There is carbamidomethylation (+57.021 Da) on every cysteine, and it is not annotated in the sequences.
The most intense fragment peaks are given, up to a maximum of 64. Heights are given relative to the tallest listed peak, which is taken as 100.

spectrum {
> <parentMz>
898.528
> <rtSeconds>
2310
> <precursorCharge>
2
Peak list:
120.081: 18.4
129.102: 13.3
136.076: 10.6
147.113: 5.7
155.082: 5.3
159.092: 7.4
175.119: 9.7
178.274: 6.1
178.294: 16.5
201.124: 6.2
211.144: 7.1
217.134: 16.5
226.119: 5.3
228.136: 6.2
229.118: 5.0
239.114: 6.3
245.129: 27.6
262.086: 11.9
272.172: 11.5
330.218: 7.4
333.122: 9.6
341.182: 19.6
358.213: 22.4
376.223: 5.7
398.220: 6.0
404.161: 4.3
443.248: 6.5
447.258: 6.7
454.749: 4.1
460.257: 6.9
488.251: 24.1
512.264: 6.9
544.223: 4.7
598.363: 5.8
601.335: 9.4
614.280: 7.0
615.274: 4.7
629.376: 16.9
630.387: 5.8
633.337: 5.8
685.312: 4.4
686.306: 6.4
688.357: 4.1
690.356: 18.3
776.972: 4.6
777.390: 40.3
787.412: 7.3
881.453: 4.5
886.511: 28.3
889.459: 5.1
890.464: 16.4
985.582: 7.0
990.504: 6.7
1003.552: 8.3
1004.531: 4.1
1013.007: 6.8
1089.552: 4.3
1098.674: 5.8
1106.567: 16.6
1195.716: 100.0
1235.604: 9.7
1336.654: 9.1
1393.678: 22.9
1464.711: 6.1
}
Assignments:
120.08  F immonium
175.12  y1
226.12  b2-H2O
272.17  y2
341.18  b3
358.21  int. LPF
460.26  a4
488.25  b4
598.36  y11²⁺
601.34  b5
629.38  y5
776.97  y14²⁺
886.51  y8
985.58  y9
1098.67  y10
1195.72  y11
Candidate: [+43.0058]-SLPFLPLVGSLPFLPR
How sure: strong, 90%
Molecular formula: C88H138N20O20 | Monoisotopic mass: 1795.0396 Da | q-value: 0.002 | Protein match: Steroid 17-alpha-hydroxylase/17,20 lyase (Cyp17a1, P27786) | Protein's organism: Mus musculus | Observed mass: 1795.041 Da

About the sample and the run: In terms of species, the sample is from Mus musculus. Experimental condition: material: chromatoid body from testis; genotype: Smg6 germ-cell conditional knockout (Ngn3-Cre); extract: DDX4 immunoprecipitation (chromatoid body isolation). Protease used: trypsin. Setup: LTQ Orbitrap Elite, HCD.